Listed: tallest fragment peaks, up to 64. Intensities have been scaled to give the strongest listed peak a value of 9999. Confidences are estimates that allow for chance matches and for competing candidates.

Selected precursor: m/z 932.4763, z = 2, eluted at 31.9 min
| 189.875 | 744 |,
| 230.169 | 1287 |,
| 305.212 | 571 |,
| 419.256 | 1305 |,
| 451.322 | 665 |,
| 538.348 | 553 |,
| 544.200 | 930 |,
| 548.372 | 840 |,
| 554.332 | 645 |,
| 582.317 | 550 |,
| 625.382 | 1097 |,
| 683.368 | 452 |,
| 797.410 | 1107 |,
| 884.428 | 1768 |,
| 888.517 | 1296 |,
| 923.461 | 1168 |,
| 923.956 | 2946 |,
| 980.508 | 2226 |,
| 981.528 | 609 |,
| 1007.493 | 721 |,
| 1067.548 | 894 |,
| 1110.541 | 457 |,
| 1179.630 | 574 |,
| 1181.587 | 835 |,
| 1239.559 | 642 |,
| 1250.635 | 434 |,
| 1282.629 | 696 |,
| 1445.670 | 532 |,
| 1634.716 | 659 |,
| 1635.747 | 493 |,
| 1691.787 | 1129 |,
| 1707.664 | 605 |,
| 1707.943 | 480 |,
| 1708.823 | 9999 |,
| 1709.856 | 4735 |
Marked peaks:
ion	m/z
cleaved tag	305.212
b_1	419.256
y_1	451.322
y_2	538.348
a_2	554.332
b_2	582.317
y_3	625.382
b_3	683.368
b_4	797.410
b_5	884.428
prec-H2O++	923.461
prec-NH3++	923.956
y_6	980.508
y_7	1067.548
b_7	1110.541
y_8	1181.587
b_8	1239.559
y_9	1282.629
Best candidate: [+304.2071]-NYTNSPEESSK[+304.2071]
Est. probability: 99%
Next best: nothing close
Bonds covered: 9 of 10
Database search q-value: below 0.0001

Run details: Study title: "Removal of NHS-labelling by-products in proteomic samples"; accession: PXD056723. The study covers Homo sapiens and Bos taurus. Conditions of this sample: strain: Expi293; material: cell line tryptic peptides; treatment: Tris quench. Digestion enzyme: trypsin. The measurements used Orbitrap Ascend as the mass spectrometer and HCD for fragmentation.